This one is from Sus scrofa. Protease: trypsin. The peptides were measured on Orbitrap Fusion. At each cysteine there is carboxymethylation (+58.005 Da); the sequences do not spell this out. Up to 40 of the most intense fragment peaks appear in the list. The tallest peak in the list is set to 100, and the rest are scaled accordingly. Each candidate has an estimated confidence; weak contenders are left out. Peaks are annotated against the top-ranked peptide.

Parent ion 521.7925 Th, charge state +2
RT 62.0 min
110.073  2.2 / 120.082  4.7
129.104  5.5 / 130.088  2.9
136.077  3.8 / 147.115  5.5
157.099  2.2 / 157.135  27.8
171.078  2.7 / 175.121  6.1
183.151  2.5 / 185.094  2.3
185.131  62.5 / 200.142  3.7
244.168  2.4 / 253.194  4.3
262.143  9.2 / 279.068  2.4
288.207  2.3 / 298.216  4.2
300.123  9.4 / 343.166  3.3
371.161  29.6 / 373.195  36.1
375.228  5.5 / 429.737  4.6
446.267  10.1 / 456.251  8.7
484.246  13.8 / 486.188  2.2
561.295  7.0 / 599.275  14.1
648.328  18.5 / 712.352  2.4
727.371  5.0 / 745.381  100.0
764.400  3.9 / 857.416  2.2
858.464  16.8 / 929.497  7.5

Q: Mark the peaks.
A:
147.115 → y1
262.143 → y2
375.228 → y3
446.267 → y4
561.295 → y5
648.328 → y6
745.381 → y7
373.195 → y7^2+
858.464 → y8
429.737 → y8^2+
929.497 → y9
185.131 → b2
298.216 → b3
129.104 → y1-H2O
130.088 → y1-NH3
727.371 → y7-H2O
456.251 → y9-H2O^2+
157.135 → a2
157.099 → int(PS-CO)
185.094 → int(PS)
300.123 → int(PSD)
371.161 → int(PSDA)
484.246 → int(PSDAI)
599.275 → int(PSDAID)

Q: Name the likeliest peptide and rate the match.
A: LALPSDAIDK 99%

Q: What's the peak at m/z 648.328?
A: The peak at m/z 648.328 belongs to y6, i.e. the last 6 residues (SDAIDK), charge 1+.